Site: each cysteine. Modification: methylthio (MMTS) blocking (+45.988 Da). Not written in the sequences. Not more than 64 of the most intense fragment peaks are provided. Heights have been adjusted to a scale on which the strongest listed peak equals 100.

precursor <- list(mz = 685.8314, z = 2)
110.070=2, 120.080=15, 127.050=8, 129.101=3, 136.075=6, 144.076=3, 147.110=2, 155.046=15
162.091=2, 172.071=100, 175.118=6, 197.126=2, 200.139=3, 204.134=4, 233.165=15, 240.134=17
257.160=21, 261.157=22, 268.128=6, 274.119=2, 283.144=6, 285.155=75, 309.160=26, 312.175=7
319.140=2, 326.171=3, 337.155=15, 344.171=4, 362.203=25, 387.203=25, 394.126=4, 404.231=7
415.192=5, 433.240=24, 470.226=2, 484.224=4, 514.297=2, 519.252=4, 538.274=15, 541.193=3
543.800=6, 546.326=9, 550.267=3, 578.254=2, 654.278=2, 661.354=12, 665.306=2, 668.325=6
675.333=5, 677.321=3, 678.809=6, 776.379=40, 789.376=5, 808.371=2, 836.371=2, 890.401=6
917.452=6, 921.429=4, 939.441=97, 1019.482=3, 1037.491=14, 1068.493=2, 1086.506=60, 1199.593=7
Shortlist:
1) GNLFYDDIATGGK	99%
Formula: C61H91N15O21 | Precursor mass error: -2.3 ppm | Matched intensity: 70% | Backbone bonds with an ion: 11 of 12 | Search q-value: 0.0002 | Observed mass: 1369.648 Da
Labelled peaks: 147.110 -> y1 | 204.134 -> y2 | 261.157 -> y3 | 362.203 -> y4 | 433.240 -> y5 | 546.326 -> y6 | 661.354 -> y7 | 776.379 -> y8 | 939.441 -> y9 | 470.226 -> y9²⁺ | 1086.506 -> y10 | 1199.593 -> y11 | 172.071 -> b2 | 285.155 -> b3 | 129.101 -> y1-H2O | 921.429 -> y9-H2O | 1068.493 -> y10-H2O | 155.046 -> b2-NH3 | 268.128 -> b3-NH3 | 415.192 -> b4-NH3 | 578.254 -> b5-NH3 | 144.076 -> a2 | 257.160 -> a3 | 677.321 -> precursor-NH3²⁺ | 394.126 -> internal YDD | 541.193 -> internal FYDD | 120.080 -> imm(F) | 136.075 -> imm(Y)

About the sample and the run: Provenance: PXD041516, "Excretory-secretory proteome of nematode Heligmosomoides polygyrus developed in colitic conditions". Material from Heligmosomoides polygyrus bakeri was analysed. Experimental condition: material: excretory-secretory products; time: L4 stage (6 days post infection). Digest: trypsin. The data come from LTQ Orbitrap Elite.